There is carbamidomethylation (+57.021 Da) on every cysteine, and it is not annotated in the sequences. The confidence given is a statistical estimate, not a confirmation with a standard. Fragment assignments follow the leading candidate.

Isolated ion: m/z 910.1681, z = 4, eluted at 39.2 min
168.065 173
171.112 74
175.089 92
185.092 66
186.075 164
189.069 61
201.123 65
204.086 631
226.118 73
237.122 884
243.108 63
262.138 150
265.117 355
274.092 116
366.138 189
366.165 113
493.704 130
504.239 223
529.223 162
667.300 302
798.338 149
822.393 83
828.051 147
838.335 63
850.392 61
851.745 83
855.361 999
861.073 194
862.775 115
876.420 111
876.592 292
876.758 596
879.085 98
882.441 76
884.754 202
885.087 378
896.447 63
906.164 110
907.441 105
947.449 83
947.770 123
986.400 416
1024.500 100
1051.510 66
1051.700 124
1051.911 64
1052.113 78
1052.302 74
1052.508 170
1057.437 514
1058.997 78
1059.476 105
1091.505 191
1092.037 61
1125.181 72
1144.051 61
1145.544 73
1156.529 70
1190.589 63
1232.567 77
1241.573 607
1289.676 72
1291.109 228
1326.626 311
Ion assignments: y2+ (262.138), y4+ (504.239), y5+ (667.300), y6+ (798.338), y7+ (855.361), y8+ (986.400), y8++ (493.704), y9+ (1057.437), y9++ (529.223), y31+++ (1125.181), b2+ (265.117), b3+ (366.165), b16++ (896.447), b23++ (1241.573), b23+++ (828.051), b24++ (1291.109), b24+++ (861.073), b25++ (1326.626), b25+++ (884.754), b27+++ (947.449), y7-NH3+ (838.335), b23-H2O++ (1232.567), a2+ (237.122), int. VA (171.112), int. PS (185.092), int. MG (189.069), int. VT (201.123), int. NQ (243.108), b25+++ 13C (885.087)
What it could be:
- TYTPSDGTQKVTYLVHNFEEGGGVAMGMYNQDK | 0.90
Molecular formula: C158H237N41O54S2; Monoisotopic mass: 3636.6501 Da; Precursor mass error: -1.9 ppm; Intensity explained: 60%; Measured neutral mass: 3636.643 Da; Peptide ends: one end was not made by the enzyme

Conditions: The peptides result from digestion with trypsin. The technique used to fragment the peptides was HCD.